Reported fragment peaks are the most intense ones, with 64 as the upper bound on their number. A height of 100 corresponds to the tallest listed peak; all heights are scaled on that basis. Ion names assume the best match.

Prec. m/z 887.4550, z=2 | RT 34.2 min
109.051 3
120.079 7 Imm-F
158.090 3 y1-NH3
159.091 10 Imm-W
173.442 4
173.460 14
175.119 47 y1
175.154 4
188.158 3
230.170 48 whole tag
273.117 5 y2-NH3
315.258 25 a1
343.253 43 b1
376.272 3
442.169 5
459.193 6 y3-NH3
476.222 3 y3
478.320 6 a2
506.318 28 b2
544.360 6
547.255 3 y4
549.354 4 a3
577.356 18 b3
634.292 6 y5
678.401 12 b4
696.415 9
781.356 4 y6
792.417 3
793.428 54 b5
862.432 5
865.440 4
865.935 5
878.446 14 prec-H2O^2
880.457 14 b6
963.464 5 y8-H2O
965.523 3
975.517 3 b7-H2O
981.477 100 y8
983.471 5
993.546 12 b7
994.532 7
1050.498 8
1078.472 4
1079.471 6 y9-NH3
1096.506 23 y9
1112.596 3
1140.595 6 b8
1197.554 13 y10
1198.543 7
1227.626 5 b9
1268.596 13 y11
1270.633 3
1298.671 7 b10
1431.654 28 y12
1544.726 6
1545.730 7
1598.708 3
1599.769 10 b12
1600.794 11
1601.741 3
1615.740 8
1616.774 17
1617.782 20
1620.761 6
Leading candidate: (tmt)-LYATN(deam)SLFSAWDR (99%)
PTMs: a TMT 6/10/11-plex tag on the N-terminus and deamidation on N5
Molecular formula: C79[13C]4H121N18[15N]O24
Monoisotopic mass: 1772.8936 Da
Precursor error: +1.0 ppm
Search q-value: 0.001

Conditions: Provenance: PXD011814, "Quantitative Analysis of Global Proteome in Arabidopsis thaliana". Source organism: Arabidopsis thaliana. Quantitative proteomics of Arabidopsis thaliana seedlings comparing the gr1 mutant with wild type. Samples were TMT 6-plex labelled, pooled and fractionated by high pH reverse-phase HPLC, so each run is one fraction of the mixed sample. The peptides result from digestion with trypsin. Peptides were fragmented with HCD and the spectra were recorded on Q Exactive.